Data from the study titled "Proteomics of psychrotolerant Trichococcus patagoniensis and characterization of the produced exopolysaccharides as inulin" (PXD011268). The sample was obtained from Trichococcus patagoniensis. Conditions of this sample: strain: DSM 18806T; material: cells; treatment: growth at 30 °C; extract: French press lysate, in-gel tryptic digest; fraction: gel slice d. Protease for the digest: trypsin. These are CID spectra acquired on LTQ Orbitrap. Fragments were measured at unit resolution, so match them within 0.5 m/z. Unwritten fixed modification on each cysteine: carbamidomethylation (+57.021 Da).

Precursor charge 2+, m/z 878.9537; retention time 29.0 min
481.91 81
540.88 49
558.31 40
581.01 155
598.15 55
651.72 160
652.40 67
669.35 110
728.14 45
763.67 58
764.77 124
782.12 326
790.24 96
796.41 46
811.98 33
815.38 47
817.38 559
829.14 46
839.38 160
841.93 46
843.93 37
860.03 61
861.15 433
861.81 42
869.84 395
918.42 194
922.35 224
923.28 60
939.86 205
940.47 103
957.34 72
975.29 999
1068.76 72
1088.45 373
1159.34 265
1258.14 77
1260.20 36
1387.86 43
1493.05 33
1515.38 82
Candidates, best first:
#1 QIGAEVAIGTPGGDMNVK 90%
Modifications: none
Elemental formula: C74H125N21O26S
Calculated mass: 1755.8825 Da
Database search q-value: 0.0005
Fragment ions: y10 975.29, y8 817.38, prec-H2O²⁺ 869.84, y11 1088.45, b8 782.12, y12 1159.34, b10-H2O 922.35, y9 918.42, b9 839.38, b7 669.35, b10 940.47, y16 1515.38, b5-NH3 481.91, y10-H2O 957.34, b7-NH3 652.40, b6 598.15